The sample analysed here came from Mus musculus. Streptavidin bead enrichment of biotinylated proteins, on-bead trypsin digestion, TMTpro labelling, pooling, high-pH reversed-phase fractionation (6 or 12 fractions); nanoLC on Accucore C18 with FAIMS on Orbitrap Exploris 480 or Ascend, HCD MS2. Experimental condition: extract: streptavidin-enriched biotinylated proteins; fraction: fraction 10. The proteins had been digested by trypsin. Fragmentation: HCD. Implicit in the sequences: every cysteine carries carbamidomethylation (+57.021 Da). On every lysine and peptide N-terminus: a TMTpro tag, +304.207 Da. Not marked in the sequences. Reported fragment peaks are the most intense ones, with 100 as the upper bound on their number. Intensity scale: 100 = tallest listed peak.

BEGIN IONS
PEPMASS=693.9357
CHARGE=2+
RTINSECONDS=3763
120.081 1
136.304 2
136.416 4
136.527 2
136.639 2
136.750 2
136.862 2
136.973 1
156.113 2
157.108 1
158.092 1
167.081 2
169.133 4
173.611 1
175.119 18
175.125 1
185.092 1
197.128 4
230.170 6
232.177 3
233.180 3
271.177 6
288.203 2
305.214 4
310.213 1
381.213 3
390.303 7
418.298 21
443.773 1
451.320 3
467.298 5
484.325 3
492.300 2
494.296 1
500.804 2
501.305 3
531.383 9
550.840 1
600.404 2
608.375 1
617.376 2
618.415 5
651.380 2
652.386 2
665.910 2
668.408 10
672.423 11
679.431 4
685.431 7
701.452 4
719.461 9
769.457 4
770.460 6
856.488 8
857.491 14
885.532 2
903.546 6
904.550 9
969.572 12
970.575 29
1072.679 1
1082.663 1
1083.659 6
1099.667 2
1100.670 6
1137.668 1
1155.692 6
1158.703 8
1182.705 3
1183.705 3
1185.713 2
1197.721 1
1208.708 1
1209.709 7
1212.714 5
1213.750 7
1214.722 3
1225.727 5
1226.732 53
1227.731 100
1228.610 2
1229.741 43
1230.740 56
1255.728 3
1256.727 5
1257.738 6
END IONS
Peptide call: LLSTPSPVIR, 0.99
Mods: only the fixed ones
Chemical formula: C57[13C]7H112N14[15N]2O17
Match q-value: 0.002
Taxon: Mus musculus
Measured neutral mass: 1385.857 Da
Peaks accounted for:
m/z 157.11: y1-H2O
m/z 158.09: y1-NH3
m/z 175.12: y1
m/z 271.18: y2-NH3
m/z 288.20: y2
m/z 305.21: tag ion
m/z 310.21: PVI internal
m/z 381.21: PSPV internal
m/z 390.30: a1
m/z 418.30: b1
m/z 467.30: y4-NH3
m/z 484.33: y4
m/z 494.30: PSPVI internal
m/z 531.38: b2
m/z 600.40: b3-H2O
m/z 618.42: b3
m/z 651.38: y6-NH3
m/z 668.41: y6
m/z 701.45: b4-H2O
m/z 719.46: b4
m/z 769.46: y7
m/z 856.49: y8
m/z 885.53: b6-H2O
m/z 903.55: b6
m/z 969.57: y9
m/z 1099.67: b8